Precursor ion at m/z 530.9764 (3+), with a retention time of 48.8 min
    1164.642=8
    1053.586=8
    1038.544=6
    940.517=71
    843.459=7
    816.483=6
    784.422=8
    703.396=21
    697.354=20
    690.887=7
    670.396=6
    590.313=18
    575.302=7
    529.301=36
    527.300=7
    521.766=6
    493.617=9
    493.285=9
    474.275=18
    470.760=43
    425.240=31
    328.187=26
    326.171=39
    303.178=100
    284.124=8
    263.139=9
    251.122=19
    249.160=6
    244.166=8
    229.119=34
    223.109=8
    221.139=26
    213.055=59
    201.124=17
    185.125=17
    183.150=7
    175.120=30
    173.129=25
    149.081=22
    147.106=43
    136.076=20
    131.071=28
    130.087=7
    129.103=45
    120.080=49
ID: LPDLVIPGEKPSTPK
P(correct): 98%
Next best: none in contention
Modifications: none | Elemental formula: C73H123N17O22 | Share of listed intensity explained: 35% | Backbone bonds with an ion: 7 of 14 | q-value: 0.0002 | Order taken from the database: L1-P2, L4-V5, G8-K10, P11-T13, P14-K15
Peak annotations:
  129.103 y1-H2O
  130.087 y1-NH3
  183.150 a2
  244.166 y2
  284.124 internal PGE
  326.171 b3
  328.187 y3-NH3
  425.240 internal PDLV
  470.760 y9(2+)
  527.300 y10(2+)
  529.301 y5
  690.887 y13(2+)
  843.459 y8
  940.517 y9
  1053.586 y10

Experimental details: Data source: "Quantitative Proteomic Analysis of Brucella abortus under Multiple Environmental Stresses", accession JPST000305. Organism of origin: Brucella abortus. Recorded for this sample: strain: 104-M; material: cells. For digestion, trypsin was used. The mass spectrometer was Q Exactive.